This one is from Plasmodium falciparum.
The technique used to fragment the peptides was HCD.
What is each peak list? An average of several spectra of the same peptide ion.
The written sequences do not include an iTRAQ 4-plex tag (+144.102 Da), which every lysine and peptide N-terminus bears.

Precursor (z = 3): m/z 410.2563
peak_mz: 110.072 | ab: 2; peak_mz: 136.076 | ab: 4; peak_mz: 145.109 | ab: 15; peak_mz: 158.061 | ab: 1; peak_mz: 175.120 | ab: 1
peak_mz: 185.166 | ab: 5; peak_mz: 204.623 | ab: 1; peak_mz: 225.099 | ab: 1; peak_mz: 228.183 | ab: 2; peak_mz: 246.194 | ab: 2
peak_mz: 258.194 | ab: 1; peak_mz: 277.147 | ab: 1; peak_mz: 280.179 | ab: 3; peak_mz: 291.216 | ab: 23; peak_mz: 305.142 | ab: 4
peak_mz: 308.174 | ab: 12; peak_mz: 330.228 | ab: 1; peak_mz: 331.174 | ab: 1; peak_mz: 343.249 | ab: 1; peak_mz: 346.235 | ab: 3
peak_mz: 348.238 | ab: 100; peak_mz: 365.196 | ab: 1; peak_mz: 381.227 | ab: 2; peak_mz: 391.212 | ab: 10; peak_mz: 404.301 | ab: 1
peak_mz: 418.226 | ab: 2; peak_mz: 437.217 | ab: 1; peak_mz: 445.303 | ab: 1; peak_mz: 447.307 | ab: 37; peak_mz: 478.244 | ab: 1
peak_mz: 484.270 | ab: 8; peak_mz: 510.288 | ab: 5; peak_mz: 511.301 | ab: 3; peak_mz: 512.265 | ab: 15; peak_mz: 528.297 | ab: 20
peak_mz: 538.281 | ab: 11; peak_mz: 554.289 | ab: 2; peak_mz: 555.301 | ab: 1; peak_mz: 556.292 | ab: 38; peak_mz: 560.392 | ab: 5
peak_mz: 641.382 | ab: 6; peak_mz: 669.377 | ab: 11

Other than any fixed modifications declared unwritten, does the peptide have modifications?
Negative.

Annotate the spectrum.
291.216 y1+; 348.238 y2+; 447.307 y3+; 560.392 y4+; 308.174 b1+; 556.292 b3+; 669.377 b4+; 330.228 y2-H2O+; 391.212 b2-H2O+; 538.281 b3-H2O+; 280.179 a1+; 381.227 a2+; 528.297 a3+; 641.382 a4+; 136.076 imm. Y; 145.109 cleaved tag

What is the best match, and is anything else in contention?
YTFLLVGK
Posterior probability: 99%

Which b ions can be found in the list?
b1, b3 and b4.

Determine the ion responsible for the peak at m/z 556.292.
For m/z 556.292, the assignment is b3+: the first 3 residues (YTF), charge 1+.

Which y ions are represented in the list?
y1, y2, y3 and y4.